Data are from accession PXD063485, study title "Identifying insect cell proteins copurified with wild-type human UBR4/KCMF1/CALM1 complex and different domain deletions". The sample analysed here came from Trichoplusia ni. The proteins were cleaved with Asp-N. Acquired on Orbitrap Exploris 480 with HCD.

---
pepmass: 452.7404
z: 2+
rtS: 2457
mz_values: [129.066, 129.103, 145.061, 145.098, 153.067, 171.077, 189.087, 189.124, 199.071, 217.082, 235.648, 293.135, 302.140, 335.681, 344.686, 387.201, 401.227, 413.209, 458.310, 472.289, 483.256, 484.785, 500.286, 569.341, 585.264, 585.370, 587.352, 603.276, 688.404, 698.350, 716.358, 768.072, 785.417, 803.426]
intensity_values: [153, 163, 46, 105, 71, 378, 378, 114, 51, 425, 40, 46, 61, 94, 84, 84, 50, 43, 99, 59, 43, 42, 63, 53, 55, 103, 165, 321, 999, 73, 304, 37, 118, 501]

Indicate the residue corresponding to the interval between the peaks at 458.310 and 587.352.
With a residue mass of 129.043, glutamate (E) matches the gap of 129.042.

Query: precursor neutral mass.
It comes to 903.466 Da, via (m/z − 1.00728) × 2.

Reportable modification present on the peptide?
Nope.

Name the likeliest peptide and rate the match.
TDTERLIG - 99%

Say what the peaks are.
189.124 (y2), 458.310 (y4), 587.352 (y5), 688.404 (y6), 803.426 (y7), 217.082 (b2), 603.276 (b5), 302.140 (b5(2+)), 716.358 (b6), 569.341 (y5-H2O), 785.417 (y7-H2O), 199.071 (b2-H2O), 585.264 (b5-H2O), 293.135 (b5-H2O(2+)), 698.350 (b6-H2O), 189.087 (a2), 387.201 (int. TER), 500.286 (int. TERL)

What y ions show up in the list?
y2, y4, y5, y6 and y7.

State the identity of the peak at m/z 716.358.
Ion b6 is the peak at m/z 716.358: the first 6 residues (TDTERL), charge 1+.

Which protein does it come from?
Heat shock protein 68-like (LOC113495560, A0A7E5VPA1), residues 42 to 49 (other genes whose proteins hold it: 8).